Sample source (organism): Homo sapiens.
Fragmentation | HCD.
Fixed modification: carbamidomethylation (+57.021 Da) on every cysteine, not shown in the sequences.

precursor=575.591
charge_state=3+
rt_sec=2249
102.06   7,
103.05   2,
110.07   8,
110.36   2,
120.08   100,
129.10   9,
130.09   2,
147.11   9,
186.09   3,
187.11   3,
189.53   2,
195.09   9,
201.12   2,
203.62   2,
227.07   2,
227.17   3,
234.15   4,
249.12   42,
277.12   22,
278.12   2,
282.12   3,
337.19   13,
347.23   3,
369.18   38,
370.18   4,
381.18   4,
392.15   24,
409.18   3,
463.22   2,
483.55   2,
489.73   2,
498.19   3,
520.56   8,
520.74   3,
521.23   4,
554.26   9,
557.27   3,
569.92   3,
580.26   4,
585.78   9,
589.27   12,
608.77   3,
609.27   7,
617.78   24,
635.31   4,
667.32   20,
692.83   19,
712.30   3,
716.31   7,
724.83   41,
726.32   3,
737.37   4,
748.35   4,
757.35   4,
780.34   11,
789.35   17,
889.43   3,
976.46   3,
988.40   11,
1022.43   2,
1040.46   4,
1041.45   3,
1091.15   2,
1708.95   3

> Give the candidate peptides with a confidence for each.
FEDVGHSTDAREM(+15.99)SK
Match confidence: high, 99%

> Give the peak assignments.
147.11 (y1), 234.15 (y2), 381.18 (y3), 737.37 (y6), 369.18 (y6++), 1040.46 (y9), 520.74 (y9++), 589.27 (y10++), 617.78 (y11++), 667.32 (y12++), 724.83 (y13++), 483.55 (y13+++), 789.35 (y14++), 277.12 (b2), 392.15 (b3), 988.40 (b9), 129.10 (y1-H2O), 130.09 (y1-NH3), 337.19 (y6-CH4SO++), 889.43 (y8-CH4SO), 557.27 (y10-CH4SO++), 580.26 (y10-H2O++), 585.78 (y11-CH4SO++), 608.77 (y11-H2O++), 609.27 (y11-NH3++), 692.83 (y13-CH4SO++), 716.31 (y13-NH3++), 757.35 (y14-CH4SO++), 780.34 (y14-H2O++), 249.12 (a2), 554.26 (prec-CH4SO+++), 569.92 (prec-NH3+++), 195.09 (internal GH), 282.12 (internal GHS), 409.18 (internal DVGH), 102.06 (E immonium), 110.07 (H immonium), 120.08 (F immonium)